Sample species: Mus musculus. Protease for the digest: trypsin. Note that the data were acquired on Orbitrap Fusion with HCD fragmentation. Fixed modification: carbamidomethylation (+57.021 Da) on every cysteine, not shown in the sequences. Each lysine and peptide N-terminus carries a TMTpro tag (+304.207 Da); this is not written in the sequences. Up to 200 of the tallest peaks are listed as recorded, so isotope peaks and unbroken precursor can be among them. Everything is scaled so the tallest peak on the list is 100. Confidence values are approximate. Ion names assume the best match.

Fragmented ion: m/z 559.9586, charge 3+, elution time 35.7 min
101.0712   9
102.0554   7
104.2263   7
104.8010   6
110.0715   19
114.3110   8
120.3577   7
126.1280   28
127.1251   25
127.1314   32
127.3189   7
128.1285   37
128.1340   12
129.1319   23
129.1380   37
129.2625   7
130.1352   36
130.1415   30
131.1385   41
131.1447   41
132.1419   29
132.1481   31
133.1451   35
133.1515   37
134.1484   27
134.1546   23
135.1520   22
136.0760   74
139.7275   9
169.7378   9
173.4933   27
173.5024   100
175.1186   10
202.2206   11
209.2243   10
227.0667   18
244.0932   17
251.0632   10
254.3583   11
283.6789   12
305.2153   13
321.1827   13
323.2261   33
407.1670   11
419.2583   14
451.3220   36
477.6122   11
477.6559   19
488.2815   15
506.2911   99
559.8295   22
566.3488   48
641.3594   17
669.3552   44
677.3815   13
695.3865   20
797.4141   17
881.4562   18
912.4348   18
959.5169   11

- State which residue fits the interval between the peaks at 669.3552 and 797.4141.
  The peaks are 128.0589 apart, matching glutamine (Q) with residue mass 128.0586.

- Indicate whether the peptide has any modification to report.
  No, none.

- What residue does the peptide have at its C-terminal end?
  That is lysine (K).

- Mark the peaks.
  Q immonium	101.0712
E immonium	102.0554
reporter ion	126.1280
reporter ion	127.1251
reporter ion	127.1314
reporter ion	128.1285
reporter ion	128.1340
reporter ion	129.1319
reporter ion	129.1380
reporter ion	130.1352
reporter ion	130.1415
reporter ion	131.1385
reporter ion	131.1447
reporter ion	132.1419
reporter ion	132.1481
reporter ion	133.1451
reporter ion	133.1515
reporter ion	134.1484
reporter ion	134.1546
reporter ion	135.1520
Y immonium	136.0760
int. QD	244.0932
y2(2+)	283.6789
whole tag	305.2153
b1	419.2583
y1	451.3220
b2-H2O	488.2815
b2	506.2911
y2	566.3488
a3	641.3594
b3	669.3552
y3-H2O	677.3815
y3	695.3865
b4	797.4141
y5	881.4562
b5	912.4348

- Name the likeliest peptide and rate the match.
  NSYQDAEDK
Estimated confidence: 99%

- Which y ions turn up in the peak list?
  y1, y2, y3 and y5.

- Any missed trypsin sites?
  None present.

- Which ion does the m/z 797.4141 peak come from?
  m/z 797.4141 is due to b4, that is, the first 4 residues (NSYQ), charge 1+.

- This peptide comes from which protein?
  Caldesmon 1 (Cald1, E9QA15), residues 175 to 183.